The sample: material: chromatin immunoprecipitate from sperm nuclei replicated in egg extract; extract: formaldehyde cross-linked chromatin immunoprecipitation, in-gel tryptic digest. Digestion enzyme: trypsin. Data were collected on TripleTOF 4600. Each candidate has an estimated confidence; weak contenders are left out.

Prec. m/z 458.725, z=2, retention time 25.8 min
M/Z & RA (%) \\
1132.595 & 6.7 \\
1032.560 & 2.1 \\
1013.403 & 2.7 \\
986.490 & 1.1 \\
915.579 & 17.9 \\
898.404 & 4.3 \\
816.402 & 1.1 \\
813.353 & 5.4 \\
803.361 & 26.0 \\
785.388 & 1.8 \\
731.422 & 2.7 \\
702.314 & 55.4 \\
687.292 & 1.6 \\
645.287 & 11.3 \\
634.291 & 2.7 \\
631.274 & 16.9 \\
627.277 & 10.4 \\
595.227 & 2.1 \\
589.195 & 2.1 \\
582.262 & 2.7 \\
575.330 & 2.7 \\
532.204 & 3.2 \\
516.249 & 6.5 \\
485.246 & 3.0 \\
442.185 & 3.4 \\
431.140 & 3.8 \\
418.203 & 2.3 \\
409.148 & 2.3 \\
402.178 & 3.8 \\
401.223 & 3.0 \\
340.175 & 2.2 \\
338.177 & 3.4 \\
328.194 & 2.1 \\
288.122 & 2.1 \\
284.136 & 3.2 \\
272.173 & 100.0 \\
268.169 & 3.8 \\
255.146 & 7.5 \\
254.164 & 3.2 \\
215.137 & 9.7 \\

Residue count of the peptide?
A total of 8 residues.

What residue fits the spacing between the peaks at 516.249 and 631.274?
Subtraction gives 115.025, which matches the residue mass of aspartate (D) (115.027).

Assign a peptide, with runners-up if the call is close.
1. LTADEDPR (0.99)

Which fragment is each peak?
y2	272.173
y4	516.249
y5	631.274
y6	702.314
y7	803.361
y7^2+	402.178
b2	215.137
b6	645.287
y2-H2O	254.164
y2-NH3	255.146
b3-H2O	268.169
b6-H2O	627.277
int TAD	288.122

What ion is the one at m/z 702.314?
At m/z 702.314: y6, corresponding to the last 6 residues (ADEDPR), charge 1+.

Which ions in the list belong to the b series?
b2 and b6.